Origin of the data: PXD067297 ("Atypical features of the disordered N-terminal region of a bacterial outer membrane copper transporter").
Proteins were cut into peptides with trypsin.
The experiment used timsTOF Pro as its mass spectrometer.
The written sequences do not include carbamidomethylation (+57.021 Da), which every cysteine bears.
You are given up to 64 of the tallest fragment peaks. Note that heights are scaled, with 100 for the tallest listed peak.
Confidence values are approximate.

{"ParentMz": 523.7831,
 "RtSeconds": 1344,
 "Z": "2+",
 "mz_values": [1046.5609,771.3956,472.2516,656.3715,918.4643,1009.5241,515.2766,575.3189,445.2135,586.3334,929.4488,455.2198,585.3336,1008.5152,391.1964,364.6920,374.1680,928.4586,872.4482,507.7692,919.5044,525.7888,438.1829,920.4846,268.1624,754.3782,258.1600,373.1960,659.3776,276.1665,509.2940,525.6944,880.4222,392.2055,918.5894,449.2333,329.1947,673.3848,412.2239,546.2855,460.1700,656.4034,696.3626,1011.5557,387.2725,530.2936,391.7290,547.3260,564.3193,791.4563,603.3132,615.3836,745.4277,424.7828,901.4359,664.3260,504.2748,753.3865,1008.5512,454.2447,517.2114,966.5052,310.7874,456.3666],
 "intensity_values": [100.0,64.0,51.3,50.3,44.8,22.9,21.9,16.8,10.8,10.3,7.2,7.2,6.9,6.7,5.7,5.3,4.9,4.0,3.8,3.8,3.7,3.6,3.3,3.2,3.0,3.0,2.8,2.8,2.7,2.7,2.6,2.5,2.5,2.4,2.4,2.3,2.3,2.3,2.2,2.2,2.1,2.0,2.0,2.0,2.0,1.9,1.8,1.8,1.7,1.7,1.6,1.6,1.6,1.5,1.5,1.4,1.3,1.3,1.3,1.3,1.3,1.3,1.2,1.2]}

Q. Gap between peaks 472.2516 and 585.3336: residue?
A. Measured gap 113.0820 versus residue mass 113.0841: a match to leucine or isoleucine (L/I).

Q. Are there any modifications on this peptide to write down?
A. No.

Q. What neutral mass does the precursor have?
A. 1045.552 Da, from (m/z − 1.00728) × 2.

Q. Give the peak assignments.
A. b2-H2O at 258.1600; b2 at 276.1665; b3-NH3 at 374.1680; b3 at 391.1964; y4-H2O at 454.2447; y4-NH3 at 455.2198; y4 at 472.2516; a5 at 547.3260; b5 at 575.3189; y5 at 585.3336; y6 at 656.3715; y7-H2O at 753.3865; y7-NH3 at 754.3782; y7 at 771.3956; b8 at 872.4482; y8-NH3 at 901.4359; y8 at 918.4643; precursor at 1046.5609

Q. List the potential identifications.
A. KFDALPAER
Estimated confidence: 99%

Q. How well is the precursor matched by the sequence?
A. -3.8 ppm, based on a calculated m/z of 523.7851.

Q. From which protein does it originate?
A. tRNA-2-methylthio-N(6)-dimethylallyladenosine synthase (miaB, A0A0H3C5U7), residues 142 to 150.

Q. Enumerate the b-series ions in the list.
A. b2, b3, b5 and b8.